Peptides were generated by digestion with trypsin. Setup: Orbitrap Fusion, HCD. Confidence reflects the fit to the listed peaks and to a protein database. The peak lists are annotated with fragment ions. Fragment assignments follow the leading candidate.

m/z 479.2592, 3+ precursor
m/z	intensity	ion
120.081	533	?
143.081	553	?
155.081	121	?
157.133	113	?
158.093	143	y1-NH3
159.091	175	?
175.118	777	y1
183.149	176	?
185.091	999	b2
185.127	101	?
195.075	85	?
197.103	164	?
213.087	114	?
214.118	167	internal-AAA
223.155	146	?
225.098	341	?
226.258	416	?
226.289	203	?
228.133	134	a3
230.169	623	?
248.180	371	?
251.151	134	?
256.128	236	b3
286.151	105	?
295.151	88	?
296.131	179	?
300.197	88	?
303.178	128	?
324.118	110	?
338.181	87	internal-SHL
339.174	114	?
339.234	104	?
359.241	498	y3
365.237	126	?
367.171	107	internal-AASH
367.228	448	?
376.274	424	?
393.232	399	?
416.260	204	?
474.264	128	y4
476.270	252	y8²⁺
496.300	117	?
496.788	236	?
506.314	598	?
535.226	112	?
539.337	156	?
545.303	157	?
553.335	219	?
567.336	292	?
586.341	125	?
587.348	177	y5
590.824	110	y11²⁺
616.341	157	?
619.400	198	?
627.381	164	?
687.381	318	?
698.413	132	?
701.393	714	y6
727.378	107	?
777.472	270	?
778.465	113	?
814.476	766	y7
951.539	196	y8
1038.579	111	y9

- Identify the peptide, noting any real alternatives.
  (ac)-AAAAASHLNLDALR, very high

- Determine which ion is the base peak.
  The ion observed at m/z 185.091 is b2. It represents the first 2 residues (AA), charge 1+.

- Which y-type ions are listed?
  y1, y3, y4, y5, y6, y7, y8, y9 and y11.

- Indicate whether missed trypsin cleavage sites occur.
  Count: 0.

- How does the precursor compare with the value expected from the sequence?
  Calculated m/z 479.2599 implies an error of -1.5 ppm.